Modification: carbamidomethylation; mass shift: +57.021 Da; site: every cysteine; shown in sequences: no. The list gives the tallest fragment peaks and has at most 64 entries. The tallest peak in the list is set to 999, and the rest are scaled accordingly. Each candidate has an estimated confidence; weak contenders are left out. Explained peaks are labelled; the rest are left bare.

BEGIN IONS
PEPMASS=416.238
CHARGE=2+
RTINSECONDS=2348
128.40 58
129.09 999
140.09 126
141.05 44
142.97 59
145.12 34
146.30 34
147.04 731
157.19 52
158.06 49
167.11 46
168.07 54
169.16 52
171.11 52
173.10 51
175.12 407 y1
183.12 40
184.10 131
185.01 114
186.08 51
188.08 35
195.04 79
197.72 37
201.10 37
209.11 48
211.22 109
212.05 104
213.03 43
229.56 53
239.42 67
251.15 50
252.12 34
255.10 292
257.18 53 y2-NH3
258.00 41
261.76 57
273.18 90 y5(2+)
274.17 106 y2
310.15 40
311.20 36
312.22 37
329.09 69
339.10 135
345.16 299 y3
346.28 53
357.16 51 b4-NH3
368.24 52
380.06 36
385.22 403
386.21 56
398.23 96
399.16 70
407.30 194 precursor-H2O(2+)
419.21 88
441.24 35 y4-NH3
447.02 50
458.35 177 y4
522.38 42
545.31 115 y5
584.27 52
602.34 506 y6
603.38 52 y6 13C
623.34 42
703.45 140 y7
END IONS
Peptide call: QTGSLAVR
How sure: very high
PTMs: none
Matched intensity: 30%
Bond coverage: 7 of 7
Protein: V-type proton ATPase subunit C (LOC101251661, A0A3Q7FN07)
Species: Solanum lycopersicum
Neutral mass: 830.461 Da

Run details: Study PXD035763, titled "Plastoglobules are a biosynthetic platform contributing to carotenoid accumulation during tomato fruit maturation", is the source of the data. Taxonomy: Solanum lycopersicum. Plastoglobules isolated by sucrose gradient flotation, acetone precipitated, miST digestion with LysC/trypsin, SCX cleanup, nanoLC-MS/MS on Orbitrap Exploris 480. The proteins had been digested by trypsin. The spectra were recorded on Orbitrap Exploris 480. Fragments were measured at unit resolution, so match them within 0.5 m/z.